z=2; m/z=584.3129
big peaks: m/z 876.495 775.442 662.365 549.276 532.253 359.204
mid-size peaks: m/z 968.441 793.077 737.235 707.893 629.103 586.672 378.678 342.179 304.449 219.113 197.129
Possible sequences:
  GSFTLLW(+3.99)PSR, probability 0.90
PTMs: oxidation to kynurenine on W7; Chemical formula: C54H82N14O15; Mass error: +2.4 ppm; Backbone bonds with an ion: 5 of 9; Measured neutral mass: 1166.611 Da
Ion assignments:
ion	m/z
y3	359.204
y4	549.276
y5	662.365
y6	775.442
y7	876.495
y3-NH3	342.179
y4-NH3	532.253

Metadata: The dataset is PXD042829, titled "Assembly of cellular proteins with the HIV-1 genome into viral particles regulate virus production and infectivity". The biological material was derived from Homo sapiens. Recorded for this sample: strain: Jurkat Flp-In T-REx; material: GFP-trap immunoprecipitate from cell lysate. Digestion of the proteins employed trypsin. Source instrument: Q Exactive. Note that fragments of known charge are reported as if singly charged.